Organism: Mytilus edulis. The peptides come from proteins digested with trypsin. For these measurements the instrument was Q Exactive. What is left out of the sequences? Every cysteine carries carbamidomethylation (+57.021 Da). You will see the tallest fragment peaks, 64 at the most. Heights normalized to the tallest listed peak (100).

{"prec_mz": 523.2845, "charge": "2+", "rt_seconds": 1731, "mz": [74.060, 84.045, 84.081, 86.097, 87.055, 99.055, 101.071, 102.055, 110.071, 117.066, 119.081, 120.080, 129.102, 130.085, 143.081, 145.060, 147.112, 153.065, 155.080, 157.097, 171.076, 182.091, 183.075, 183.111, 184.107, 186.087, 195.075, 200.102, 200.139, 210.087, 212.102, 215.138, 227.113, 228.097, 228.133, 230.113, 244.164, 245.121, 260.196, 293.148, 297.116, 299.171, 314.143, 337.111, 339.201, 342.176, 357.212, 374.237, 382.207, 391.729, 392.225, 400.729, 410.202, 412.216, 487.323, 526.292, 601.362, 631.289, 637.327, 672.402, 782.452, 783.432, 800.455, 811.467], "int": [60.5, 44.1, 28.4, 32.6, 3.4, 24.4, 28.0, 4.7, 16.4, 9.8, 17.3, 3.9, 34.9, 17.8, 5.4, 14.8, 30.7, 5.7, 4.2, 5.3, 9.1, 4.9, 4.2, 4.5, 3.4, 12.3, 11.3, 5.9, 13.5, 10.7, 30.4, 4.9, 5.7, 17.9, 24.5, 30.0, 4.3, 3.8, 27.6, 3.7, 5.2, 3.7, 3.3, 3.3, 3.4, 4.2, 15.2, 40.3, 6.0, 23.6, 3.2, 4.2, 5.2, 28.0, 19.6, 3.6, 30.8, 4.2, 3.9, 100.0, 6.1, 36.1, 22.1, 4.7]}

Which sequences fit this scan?
GSTQANINLK, 0.99

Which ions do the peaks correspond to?
74.060 (Imm-T), 84.045 (Imm-Q-NH3), 84.081 (Imm-K-NH3), 86.097 (Imm-L/I), 87.055 (Imm-N), 101.071 (Imm-Q), 117.066 (a2), 129.102 (y1-H2O), 130.085 (y1-NH3), 145.060 (b2), 147.112 (y1), 186.087 (internal AN), 200.102 (internal QA), 200.139 (internal NI-CO), 212.102 (internal TQ-H2O), 228.097 (b3-H2O), 228.133 (internal NI), 230.113 (internal TQ), 260.196 (y2), 299.171 (internal ANI), 314.143 (internal QAN), 342.176 (internal NIN), 357.212 (y3-NH3), 374.237 (y3), 392.225 (y7-NH3++), 400.729 (y7++), 487.323 (y4), 601.362 (y5), 672.402 (y6), 783.432 (y7-NH3), 800.455 (y7)